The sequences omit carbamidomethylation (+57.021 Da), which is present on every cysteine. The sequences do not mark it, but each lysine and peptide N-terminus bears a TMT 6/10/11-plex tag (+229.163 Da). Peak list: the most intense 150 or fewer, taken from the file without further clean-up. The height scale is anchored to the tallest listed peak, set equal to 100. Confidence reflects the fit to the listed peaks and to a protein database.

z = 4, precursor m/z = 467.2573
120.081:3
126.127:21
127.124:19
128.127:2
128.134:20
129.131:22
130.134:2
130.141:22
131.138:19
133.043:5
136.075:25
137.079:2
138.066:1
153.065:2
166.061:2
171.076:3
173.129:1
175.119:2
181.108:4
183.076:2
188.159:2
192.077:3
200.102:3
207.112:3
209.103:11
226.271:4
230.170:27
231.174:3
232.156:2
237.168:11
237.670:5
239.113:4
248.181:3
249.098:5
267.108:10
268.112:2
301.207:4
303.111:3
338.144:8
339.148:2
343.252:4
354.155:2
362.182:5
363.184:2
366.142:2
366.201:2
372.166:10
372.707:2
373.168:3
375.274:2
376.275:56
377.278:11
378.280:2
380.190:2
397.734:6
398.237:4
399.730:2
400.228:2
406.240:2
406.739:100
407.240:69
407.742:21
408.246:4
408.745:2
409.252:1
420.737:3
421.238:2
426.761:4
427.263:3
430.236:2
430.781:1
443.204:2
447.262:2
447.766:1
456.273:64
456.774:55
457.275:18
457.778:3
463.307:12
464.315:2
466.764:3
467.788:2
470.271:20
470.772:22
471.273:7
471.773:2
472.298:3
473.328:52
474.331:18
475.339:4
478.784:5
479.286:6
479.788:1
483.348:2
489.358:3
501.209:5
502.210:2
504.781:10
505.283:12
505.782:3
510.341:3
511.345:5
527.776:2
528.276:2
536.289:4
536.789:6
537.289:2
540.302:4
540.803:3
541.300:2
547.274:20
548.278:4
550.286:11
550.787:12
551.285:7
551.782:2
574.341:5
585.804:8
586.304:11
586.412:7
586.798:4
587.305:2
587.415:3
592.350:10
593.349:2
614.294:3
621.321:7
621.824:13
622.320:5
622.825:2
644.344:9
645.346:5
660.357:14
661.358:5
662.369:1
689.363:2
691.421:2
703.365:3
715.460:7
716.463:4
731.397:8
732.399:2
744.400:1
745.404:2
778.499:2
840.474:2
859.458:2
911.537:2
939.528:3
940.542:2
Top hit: AMDLAQAGSTVESK - high, 99%
Modifications: only the fixed ones
Precursor error: +1.7 ppm
From protein: RRP12-like protein (RRP12, Q5JTH9)
Residues: 600-613
Precursor neutral mass: 1865.000 Da
Peak labels: tag reporter = 126.127, tag reporter = 127.124, tag reporter = 128.127, tag reporter = 128.134, tag reporter = 129.131, tag reporter = 130.134, tag reporter = 130.141, tag reporter = 131.138, tag ion = 230.170, tag ion 13C = 231.174, y2++ = 232.156, b1 = 301.207, y1 = 376.275, y1 13C = 377.278, y1 13C2 = 378.280, y2 = 463.307, y2 13C = 464.315, b3 = 547.274, b3 13C = 548.278, y3-H2O = 574.341, y3 = 592.350, y3 13C = 593.349, b4 = 660.357, b4 13C = 661.358, y4 = 691.421, b5 = 731.397, b5 13C = 732.399, b6 = 859.458

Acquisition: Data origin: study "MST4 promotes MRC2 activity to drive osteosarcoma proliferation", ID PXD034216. The material is from Homo sapiens. The sample: strain: SaOS-2; material: osteosarcoma cells; tmt mix: MST4 overexpression and empty vector control, three replicates each. The peptides come from proteins digested with trypsin. The measurements used Orbitrap Fusion as the mass spectrometer and HCD for fragmentation.